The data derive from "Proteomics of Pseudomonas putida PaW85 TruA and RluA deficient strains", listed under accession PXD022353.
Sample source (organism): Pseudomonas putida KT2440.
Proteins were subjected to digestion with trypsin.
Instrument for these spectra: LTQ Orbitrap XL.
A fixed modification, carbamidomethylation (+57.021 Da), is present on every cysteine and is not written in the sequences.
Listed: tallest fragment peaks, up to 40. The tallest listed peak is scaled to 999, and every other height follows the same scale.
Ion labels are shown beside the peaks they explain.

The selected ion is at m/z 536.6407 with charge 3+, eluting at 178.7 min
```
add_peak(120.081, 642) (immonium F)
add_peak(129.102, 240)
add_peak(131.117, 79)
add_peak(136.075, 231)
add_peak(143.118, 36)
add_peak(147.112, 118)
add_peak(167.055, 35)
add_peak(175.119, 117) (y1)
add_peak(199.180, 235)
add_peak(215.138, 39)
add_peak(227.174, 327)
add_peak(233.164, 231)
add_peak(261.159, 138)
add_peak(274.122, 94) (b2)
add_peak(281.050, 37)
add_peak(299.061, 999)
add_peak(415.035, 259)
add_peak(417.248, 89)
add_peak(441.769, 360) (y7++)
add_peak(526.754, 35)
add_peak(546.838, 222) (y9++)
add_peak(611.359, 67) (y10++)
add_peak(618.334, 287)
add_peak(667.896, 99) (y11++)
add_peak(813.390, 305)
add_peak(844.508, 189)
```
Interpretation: LCLEPIPPFPLRR
Confidence: strong, 90%
Monoisotopic mass: 1606.9018 Da
Explained intensity: 29%
Bond coverage: 5 of 12
Source protein: histidine kinase (envZ, Q88R86)
Location: 308-320
Species: Pseudomonas putida
Observed mass: 1606.900 Da
Residues the ladder does not order: L1-C2, P5-I6, P7-R12